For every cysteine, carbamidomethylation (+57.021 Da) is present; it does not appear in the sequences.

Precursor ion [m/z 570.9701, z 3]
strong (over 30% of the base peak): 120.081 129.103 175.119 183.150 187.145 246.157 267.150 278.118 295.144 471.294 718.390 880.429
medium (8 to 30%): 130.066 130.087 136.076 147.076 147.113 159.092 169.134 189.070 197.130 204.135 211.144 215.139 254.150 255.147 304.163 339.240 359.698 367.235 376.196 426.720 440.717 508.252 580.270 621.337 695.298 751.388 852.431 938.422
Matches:
1) (fo)-IRHTASGELPLFDAR, possible
2) IRHTAS(fo)GELPLFDAR, unlikely
3) IRHT(fo)ASGELPLFDAR, unlikely
Positional isomers that this scan does not fully resolve.
Assignments (top candidate): 120.081 is Imm-F, 175.119 is y(1), 246.157 is y(2), 359.698 is y(6)++, 376.196 is b(7)++, 440.717 is b(8)++, 471.294 is internal-LPLF, 508.252 is y(4), 621.337 is y(5), 718.390 is y(6), 751.388 is b(7), 852.431 is a(8), 880.429 is b(8)

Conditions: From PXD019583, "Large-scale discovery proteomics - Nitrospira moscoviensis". This sample is of Nitrospira moscoviensis origin. Conditions of this sample: strain: M-1; genome: NZ_CP011801.1; material: cells; medium: NOB mineral salts medium with nitrite; setting: membrane bioreactor, steady state; extract: membrane protein fraction (DDM solubilised). Digestion protease: trypsin. Run on Q Exactive.